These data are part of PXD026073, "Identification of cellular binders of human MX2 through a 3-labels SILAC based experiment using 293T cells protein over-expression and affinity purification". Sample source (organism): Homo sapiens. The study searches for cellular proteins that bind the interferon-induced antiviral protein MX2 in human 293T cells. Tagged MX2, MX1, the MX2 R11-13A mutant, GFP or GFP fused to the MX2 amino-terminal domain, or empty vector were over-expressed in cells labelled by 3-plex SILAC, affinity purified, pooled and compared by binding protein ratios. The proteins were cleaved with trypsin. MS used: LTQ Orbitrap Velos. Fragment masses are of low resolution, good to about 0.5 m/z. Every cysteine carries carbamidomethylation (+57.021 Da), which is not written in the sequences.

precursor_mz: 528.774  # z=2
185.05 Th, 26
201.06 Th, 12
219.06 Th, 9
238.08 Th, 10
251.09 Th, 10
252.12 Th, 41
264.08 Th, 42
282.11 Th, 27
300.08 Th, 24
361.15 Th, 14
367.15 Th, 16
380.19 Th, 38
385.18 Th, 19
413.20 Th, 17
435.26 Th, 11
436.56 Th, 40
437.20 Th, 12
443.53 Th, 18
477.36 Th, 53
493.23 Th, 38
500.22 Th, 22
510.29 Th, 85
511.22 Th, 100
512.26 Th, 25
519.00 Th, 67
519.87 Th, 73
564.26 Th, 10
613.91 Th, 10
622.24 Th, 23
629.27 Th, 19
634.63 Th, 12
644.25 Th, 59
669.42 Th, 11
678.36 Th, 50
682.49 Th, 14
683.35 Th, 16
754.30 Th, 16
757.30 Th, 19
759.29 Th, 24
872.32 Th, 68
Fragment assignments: y2 +GR[Label:13C(6)] at 238.08; y3 +E at 367.15; y5 +NY at 644.25; y6 +I at 757.30; y7 +D at 872.32; y7^2+ at 436.56; b2 +LA at 185.05; b3 +D at 300.08; b4 +I at 413.20; b3-H2O at 282.11; a4 at 385.18; parent-H2O^2+ at 519.87
First choice: LADINYEGR[Label:13C(6)], probability 99%
PTMs: a heavy SILAC label on R9 | Share of listed intensity explained: 33% | Bond coverage: 5 of 8 | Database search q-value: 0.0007 | Protein match: Nuclear pore complex protein Nup98-Nup96 (NUP98, P52948) | Observed mass: 1055.533 Da | Stretches of unproven order: L1-A2, N5-Y6, G8-R9